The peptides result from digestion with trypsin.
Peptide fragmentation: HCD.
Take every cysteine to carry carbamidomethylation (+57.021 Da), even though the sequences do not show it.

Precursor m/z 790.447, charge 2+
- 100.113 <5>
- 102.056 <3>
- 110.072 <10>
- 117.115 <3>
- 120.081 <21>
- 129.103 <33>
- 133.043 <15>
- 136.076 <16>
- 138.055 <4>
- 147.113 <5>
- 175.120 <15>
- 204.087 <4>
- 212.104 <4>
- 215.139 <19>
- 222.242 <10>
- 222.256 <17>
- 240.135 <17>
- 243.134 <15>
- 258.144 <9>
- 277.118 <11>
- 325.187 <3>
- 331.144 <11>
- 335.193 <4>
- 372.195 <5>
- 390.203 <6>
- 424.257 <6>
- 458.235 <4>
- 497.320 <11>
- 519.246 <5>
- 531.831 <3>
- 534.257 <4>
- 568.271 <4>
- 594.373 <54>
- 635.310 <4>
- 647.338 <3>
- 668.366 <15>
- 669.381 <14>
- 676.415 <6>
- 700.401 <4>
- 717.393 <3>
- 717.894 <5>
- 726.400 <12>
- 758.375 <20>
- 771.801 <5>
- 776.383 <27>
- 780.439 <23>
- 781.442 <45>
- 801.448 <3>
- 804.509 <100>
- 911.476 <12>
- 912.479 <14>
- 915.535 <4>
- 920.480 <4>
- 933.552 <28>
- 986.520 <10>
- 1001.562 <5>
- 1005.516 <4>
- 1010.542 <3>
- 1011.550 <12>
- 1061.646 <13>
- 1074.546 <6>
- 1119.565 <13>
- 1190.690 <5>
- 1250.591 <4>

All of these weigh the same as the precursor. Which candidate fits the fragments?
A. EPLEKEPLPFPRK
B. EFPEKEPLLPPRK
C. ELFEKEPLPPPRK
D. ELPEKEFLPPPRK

The answer is C.

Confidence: 99%
Marked peaks: 804.509 (y7); 594.373 (y5); 781.442 (precursor-H2O^2+); 129.103 (y1-H2O); 933.552 (y8); 776.383 (b6); 120.081 (immonium F); 758.375 (b6-H2O); 215.139 (a2); 240.135 (int(EK-H2O)); 243.134 (b2); 669.381 (y11^2+); 1061.646 (y9); 497.320 (y4); 277.118 (int(FE)); 986.520 (b8); 258.144 (int(EK)); 390.203 (b3); 717.894 (b12^2+ 13C); 147.113 (y1); 519.246 (b4); 372.195 (b3-H2O); 1190.690 (y10); 534.257 (int(FEKE)); 915.535 (y8-H2O); 102.056 (a1); 647.338 (b5); 717.393 (b12^2+)
Likely also present: AVCMNGTEAAQLSTK, 2+, precursor 790.87. Ions: 331.144 (b3); 335.193 (y3); 1005.516 (y10); 1119.565 (y11)